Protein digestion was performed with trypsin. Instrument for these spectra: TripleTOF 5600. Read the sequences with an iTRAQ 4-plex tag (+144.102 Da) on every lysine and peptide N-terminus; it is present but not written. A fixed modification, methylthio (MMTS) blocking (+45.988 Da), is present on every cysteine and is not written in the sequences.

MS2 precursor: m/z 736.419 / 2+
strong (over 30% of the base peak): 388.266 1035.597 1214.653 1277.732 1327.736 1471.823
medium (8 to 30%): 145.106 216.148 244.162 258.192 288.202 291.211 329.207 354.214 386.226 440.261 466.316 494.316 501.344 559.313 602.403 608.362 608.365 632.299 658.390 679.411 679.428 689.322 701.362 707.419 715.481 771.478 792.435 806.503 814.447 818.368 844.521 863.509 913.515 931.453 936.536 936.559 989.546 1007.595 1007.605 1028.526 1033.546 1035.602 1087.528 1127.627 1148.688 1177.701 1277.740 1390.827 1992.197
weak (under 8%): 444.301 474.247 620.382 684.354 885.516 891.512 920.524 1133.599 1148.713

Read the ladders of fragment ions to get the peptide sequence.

The precursor appears at m/z 736.419 with charge 2+; its neutral mass is 1470.823 Da.

Stepping through the y ions from the C-terminus, beginning from water plus a proton (19.018):
y 474.247: +455.229 = an unassigned stretch
y 701.362: +227.115 = a gap consistent with L/I + N, or Q + V
y 814.447: +113.085 = L/I
y 913.515: +99.068 = V
y 1127.627: +214.112 = a gap consistent with D + V, or L/I + T
y 1214.653: +87.026 = S
Difference between MH+ and the last y ion: 257.18 = L/I with the terminal +144.10

Reading the b ions from the N-terminus, with a proton (1.007) as the start:
b1 258.192: +257.185 = L/I with the terminal +144.10
b3 444.301: +186.109 = a gap consistent with S + V
b4 559.313: +115.012 = D
b5 658.390: +99.077 = V
b6 771.478: +113.088 = L/I
b7 885.516: +114.038 = N

Across the two ladders, b 444.301 to the complement of y 1127.627: 99.09 = V
Across the two ladders, b 885.516 to the complement of y 474.247: 113.07 = L/I

So far the sequence reads LSVDVLNL<455.229>, with masses in place of the unread parts. Each L may be isoleucine.

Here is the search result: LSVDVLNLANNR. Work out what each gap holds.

ANNR accounts for the 455.229 gap (calc. 455.224).
Its calculated mass is 1470.828 Da, and the precursor gives 1470.823.

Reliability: secure, 99%
Fragment annotation: b1 = 258.192, b3 = 444.301, y4 = 474.247, b4 = 559.313, b5 = 658.390, y6-NH3 = 684.354, y6 = 701.362, b6 = 771.478, y7 = 814.447, b7 = 885.516, y8 = 913.515, y10 = 1127.627, y11 = 1214.653